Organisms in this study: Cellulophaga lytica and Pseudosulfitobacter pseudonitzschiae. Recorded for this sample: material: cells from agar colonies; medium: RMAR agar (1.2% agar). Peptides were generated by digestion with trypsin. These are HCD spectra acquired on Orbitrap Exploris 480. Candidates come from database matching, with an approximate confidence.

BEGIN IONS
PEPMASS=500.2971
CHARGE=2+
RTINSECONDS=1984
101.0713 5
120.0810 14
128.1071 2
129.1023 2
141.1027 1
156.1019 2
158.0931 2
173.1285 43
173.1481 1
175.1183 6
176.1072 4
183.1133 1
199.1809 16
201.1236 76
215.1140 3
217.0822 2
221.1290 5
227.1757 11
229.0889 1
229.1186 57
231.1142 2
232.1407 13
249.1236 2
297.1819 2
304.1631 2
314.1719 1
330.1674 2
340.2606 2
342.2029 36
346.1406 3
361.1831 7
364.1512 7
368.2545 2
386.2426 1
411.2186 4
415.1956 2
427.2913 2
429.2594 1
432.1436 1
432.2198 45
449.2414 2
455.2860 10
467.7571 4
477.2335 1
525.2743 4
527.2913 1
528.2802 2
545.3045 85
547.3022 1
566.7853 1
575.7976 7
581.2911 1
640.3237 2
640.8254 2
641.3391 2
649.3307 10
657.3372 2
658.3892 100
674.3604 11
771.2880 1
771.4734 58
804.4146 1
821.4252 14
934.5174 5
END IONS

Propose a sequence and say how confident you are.
#1 DIILLAEGR (prob. 0.99)

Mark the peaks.
y1-17 158.09; y1 175.12; II-28 internal 199.18; a2 201.12; y2-17 215.11; II internal 227.18; b2 229.12; y2 232.14; LAE internal 314.17; IIL internal 340.26; b3 342.20; y3 361.18; y7(2+) 386.24; y4-17 415.20; a4 427.29; y4 432.22; b4 455.29; y5-18 527.29; y5-17 528.28; y5 545.30; y6 658.39; y7 771.47
Further peaks fit a co-eluting peptide: TVFTDLFQNKER [z=3] - y2 304.16; b4 449.24; y5 674.36; y6 821.43; y7 934.52